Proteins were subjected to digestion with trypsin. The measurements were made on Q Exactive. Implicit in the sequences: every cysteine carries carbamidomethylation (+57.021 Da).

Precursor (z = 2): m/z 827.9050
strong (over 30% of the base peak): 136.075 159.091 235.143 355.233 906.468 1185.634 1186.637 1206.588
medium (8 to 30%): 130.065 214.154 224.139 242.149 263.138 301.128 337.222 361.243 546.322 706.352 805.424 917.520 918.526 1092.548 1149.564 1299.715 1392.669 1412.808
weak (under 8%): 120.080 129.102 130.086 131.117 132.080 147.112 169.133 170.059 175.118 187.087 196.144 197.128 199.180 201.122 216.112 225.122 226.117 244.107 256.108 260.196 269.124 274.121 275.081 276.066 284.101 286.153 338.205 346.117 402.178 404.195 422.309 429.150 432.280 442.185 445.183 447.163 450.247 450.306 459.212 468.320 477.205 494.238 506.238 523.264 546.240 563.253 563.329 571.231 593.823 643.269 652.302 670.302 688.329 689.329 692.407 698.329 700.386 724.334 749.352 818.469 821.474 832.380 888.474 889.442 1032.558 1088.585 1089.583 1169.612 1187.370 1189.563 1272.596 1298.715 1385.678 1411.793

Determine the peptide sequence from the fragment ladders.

The precursor at m/z 827.9050 with charge 2+ has a neutral mass of 1653.795 Da.

y ladder from the C-terminus, baseline water + proton = 19.018:
y1 147.112: +128.094 = K
y2 260.196: +113.084 = L/I
y3 361.243: +101.047 = T
y4 432.280: +71.037 = A
y5 546.322: +114.042 = N
y6 706.352: +160.030 = C(+57.02)
y7 805.424: +99.072 = V
y8 906.468: +101.044 = T
y9 1092.548: +186.080 = W
y10 1149.564: +57.016 = G
y11 1206.588: +57.024 = G
y12 1392.669: +186.081 = W
How far from the last y ion to MH+? 262.13 = a gap that could be V + Y

Reading from the N-terminal end, the b series starts at a proton (1.007):
b2 263.138: +262.131 = a gap that could be V + Y
b4 506.238: +243.100 = a gap that could be D + Q, or E + N, or G + W

Reading, N- to C-terminus: [gap 262.131]WGGWTVCNATLK (unresolved stretches are given as masses). Leu and Ile weigh the same, so both are written L.

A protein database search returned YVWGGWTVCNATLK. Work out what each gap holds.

YV accounts for the 262.131 gap (calc. 262.132).
Whole peptide: calculated 1653.797 Da, measured 1653.795.

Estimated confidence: almost certain, 99%
Ions assigned: 147.11: y1+; 260.20: y2+; 361.24: y3+; 432.28: y4+; 546.32: y5+; 706.35: y6+; 805.42: y7+; 906.47: y8+; 1092.55: y9+; 1149.56: y10+; 1206.59: y11+; 1392.67: y12+; 263.14: b2+; 506.24: b4+; 129.10: y1-H2O+; 130.09: y1-NH3+; 689.33: y6-NH3+; 889.44: y8-NH3+; 1189.56: y11-NH3+; 688.33: y12-NH3++; 832.38: b7-H2O+; 235.14: a2+; 201.12: int. TV; 216.11: int. WG-CO; 244.11: int. WG; 275.08: int. CN; 286.15: int. VW; 301.13: int. WGG; 346.12: int. CNA; 402.18: int. GGWT; 445.18: int. VCNA; 447.16: int. CNAT; 136.08: imm Y; 159.09: imm W
Likely interfering peptide: QLLLPGNPQGTFLVR (2+, m/z 826.98): 175.12: y1+; 242.15: b2+; 355.23: b3+; 468.32: b4+; 692.41: y6+; 917.52: y8+; 1088.59: y10+; 1185.63: y11+; 1298.72: y12+; 1411.79: y13+